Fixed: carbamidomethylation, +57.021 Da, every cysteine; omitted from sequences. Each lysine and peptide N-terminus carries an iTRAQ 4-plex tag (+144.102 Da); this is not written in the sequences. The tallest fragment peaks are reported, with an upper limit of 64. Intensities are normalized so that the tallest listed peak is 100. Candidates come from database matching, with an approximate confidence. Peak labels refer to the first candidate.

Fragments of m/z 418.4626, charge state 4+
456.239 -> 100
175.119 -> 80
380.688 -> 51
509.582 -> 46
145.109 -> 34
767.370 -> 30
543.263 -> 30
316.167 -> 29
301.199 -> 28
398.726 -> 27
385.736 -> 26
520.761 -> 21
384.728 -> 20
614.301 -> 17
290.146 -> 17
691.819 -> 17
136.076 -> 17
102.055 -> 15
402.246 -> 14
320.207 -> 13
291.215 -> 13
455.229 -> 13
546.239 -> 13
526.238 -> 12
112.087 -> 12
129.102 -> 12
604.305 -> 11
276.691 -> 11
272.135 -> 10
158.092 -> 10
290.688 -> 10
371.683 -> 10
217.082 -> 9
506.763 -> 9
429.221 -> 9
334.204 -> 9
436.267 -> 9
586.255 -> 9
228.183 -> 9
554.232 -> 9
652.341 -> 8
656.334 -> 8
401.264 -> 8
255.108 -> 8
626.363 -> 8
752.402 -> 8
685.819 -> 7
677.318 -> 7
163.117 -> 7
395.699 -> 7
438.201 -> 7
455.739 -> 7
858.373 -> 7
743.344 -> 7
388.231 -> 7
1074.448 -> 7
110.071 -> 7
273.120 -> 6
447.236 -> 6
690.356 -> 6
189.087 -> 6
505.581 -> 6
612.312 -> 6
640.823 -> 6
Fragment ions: 175.119: y1; 290.146: y2; 316.167: y5^2; 380.688: y6^2; 438.201: y7^2; 546.239: y9^2; 455.229: y10^3; 290.688: b2^2; 334.204: b3^2; 398.726: b4^2; 456.239: b5^2; 520.761: b6^2; 158.092: y1-NH3; 272.135: y2-H2O; 273.120: y2-NH3; 429.221: y3-NH3; 543.263: y4-NH3; 614.301: y5-NH3; 743.344: y6-NH3; 371.683: y6-H2O^2; 858.373: y7-NH3; 1074.448: y9-NH3; 447.236: b5-H2O^2; 189.087: int(SE-CO); 217.082: int(SE); 604.305: int(KSED); 102.055: immonium E; 112.087: immonium R-NH3; 136.076: immonium Y; 145.109: whole tag
Best hit: YKSEDEANRDR
Certainty: 0.99
Close rivals: -
PTMs: only the fixed ones
Elemental formula: C63[13C]6H111N21[15N]2O25
Calculated mass: 1669.8263 Da
Precursor error: -3.0 ppm
Intensity explained: 60%
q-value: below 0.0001
Neutral mass: 1669.821 Da
Stretches of unproven order: A7-R9

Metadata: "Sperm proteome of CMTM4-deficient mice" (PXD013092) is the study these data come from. Sample source (organism): Mus musculus. The sample: material: sperm; itraq mix: Cmtm4 knockout and wild type. Protease: trypsin. Data acquired on Q Exactive.